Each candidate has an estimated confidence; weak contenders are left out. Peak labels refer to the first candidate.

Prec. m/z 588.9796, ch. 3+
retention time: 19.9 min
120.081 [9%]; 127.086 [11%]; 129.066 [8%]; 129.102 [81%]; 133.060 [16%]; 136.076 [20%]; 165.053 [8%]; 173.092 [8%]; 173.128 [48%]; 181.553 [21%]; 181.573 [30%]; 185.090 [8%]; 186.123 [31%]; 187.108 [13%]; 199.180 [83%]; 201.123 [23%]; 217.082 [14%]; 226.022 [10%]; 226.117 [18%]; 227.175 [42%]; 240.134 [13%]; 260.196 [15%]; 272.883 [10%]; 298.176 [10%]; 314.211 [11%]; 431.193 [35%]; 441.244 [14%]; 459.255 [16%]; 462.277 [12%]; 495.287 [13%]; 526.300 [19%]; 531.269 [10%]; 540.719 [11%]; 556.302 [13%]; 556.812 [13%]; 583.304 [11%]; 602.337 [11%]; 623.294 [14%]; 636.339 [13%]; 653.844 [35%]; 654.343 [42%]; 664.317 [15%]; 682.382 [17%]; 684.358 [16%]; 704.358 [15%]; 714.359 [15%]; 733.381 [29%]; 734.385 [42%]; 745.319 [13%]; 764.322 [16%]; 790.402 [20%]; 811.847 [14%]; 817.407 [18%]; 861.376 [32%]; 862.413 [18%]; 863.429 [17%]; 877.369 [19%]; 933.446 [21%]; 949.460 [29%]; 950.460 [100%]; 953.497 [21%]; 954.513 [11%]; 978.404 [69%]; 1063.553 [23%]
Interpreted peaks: 654.343 y(11) 2+ isotope; 653.844 y(11) 2+; 186.123 b(2); 1063.553 y(9)-H2O; 953.497 y(8); 790.402 y(14) 2+; 526.300 y(4); 817.407 b(15) 2+; 459.255 b(5); 684.358 b(7); 704.358 y(12) 2+; 260.196 y(2); 441.244 b(5)-H2O; 556.302 b(6); 583.304 parent-NH3 3+
Candidate: GKTATPQQAQEVHEKL [99%]
Formula: C75H125N23O26
Theoretical neutral mass: 1763.9166 Da
Mass error: +0.2 ppm
Matched intensity: 22%
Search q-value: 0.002
Protein's organism: Homo sapiens
Observed mass: 1763.917 Da

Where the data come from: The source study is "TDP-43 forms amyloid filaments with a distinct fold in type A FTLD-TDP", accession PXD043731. The origin of the sample is Homo sapiens. Enzyme: chymotrypsin. Fragmentation by HCD; spectra measured on Orbitrap Eclipse.